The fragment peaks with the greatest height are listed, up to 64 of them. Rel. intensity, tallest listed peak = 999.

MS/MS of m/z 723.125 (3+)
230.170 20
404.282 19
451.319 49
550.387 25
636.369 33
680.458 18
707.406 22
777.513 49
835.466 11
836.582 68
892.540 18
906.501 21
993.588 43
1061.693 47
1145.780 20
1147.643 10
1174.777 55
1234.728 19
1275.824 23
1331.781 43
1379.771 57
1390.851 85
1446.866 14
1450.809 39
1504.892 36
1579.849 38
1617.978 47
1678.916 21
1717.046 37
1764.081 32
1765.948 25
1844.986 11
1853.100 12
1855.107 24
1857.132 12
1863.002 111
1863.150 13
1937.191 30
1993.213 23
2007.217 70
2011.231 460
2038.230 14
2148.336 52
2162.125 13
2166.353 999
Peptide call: (tmtpro)-VK(tmtpro)PQITDGGLVK(tmtpro) (99%)
PTMs: a TMTpro tag on the N-terminus, a TMTpro tag on K2 and a TMTpro tag on K12
Elemental formula: C80[13C]21H174N18[15N]6O26
Calculated monoisotopic mass: 2166.3558 Da
Matched intensity: 24%
Bonds covered: 10 of 11
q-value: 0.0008
Measured neutral mass: 2166.353 Da
Order not shown by the fragments: none
Fragment annotation: 404.282 = b1, 451.319 = y1, 550.387 = y2, 777.513 = y5, 836.582 = b2, 892.540 = y6, 993.588 = y7, 1061.693 = b4, 1174.777 = b5, 1234.728 = y9, 1275.824 = b6, 1331.781 = y10, 1390.851 = b7, 1504.892 = b9, 1617.978 = b10, 1717.046 = b11, 1764.081 = y11

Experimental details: Digested with trypsin. Instrument = Orbitrap Exploris 480. Charge deconvolution was applied to those fragments whose charge was readable.